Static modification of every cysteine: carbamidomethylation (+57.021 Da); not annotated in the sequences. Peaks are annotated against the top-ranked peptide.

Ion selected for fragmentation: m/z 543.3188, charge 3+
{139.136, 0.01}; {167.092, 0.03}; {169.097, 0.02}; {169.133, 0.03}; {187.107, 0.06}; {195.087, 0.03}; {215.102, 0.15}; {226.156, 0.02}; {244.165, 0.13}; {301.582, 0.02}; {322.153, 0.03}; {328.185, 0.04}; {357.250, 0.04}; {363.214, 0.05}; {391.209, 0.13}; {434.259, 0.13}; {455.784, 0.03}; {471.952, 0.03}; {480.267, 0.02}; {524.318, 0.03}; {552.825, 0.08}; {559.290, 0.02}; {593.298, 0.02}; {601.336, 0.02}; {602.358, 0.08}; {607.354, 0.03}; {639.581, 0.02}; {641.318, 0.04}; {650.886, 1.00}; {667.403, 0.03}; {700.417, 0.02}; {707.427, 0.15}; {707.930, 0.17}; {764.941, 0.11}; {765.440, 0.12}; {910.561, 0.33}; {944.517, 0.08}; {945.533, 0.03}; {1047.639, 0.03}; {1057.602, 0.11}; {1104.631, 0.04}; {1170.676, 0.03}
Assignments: y2 = 244.165; y3 = 357.250; y8 = 910.561; y8(2+) = 455.784; y10 = 1104.631; y10(2+) = 552.825; y11(2+) = 602.358; y12(2+) = 650.886; y12(3+) = 434.259; y13(2+) = 707.427; y13(3+) = 471.952; y14(2+) = 764.941; b2 = 215.102; b3 = 328.185; y2-H2O = 226.156; a2 = 187.107; int(GH-CO) = 167.092; int(GH) = 195.087; int(PVGH) = 391.209; int(PITIEL) = 667.403; y13(2+) M+1 = 707.930; y14(2+) M+1 = 765.440
Putative peptide: VDIPVGHPITIELPK
ID confidence: 99%
PTMs: none; Molecular formula: C76H126N18O21; Calculated monoisotopic mass: 1626.9345 Da; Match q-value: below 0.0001; From protein: histidine kinase (tcrY, A0A0D8FYA4)

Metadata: The sample comes from Ferrimicrobium acidiphilum DSM 19497. Sample details: strain: DSM 19497; material: cells. Peptides were generated by digestion with trypsin. MS/MS on Orbitrap Fusion, fragmentation by HCD.